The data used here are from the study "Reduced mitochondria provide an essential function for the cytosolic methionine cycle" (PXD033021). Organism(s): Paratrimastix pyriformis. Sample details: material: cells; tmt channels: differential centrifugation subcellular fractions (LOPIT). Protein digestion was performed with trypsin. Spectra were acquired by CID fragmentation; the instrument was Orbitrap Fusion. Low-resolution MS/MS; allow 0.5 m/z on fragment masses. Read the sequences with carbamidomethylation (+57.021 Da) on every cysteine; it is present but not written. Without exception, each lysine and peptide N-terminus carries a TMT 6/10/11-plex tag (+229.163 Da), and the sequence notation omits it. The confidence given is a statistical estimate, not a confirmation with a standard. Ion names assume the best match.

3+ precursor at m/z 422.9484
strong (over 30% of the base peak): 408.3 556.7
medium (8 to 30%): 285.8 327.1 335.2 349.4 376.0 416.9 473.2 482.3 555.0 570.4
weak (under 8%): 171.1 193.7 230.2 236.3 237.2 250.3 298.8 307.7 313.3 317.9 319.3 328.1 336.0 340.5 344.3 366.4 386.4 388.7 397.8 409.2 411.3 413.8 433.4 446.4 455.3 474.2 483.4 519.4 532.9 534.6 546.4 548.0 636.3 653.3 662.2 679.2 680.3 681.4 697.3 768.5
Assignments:
- y2 +PK, 473.2
- y2++, 237.2
- y3 +P, 570.4
- y3++, 285.8
- b1++ +R, 193.7
- b4 +LPT, 697.3
- b4++, 349.4
- y2-H2O, 455.3
- y4-H2O++, 327.1
- b2-NH3, 482.3
- b4-NH3, 680.3
- b5-H2O++, 388.7
- prec-H2O+++, 416.9
- y2 13C, 474.2
- b2-NH3 13C, 483.4
- b4-NH3 13C, 681.4
Peptide call: RLPTPPK
Chance of being right: 99%
Molecular formula: C53[13C]8H105N13[15N]2O13
Calculated mass: 1265.8225 Da
Precursor mass error: +0.7 ppm
Intensity explained: 36%
Bond coverage: 3 of 6
Precursor neutral mass: 1265.823 Da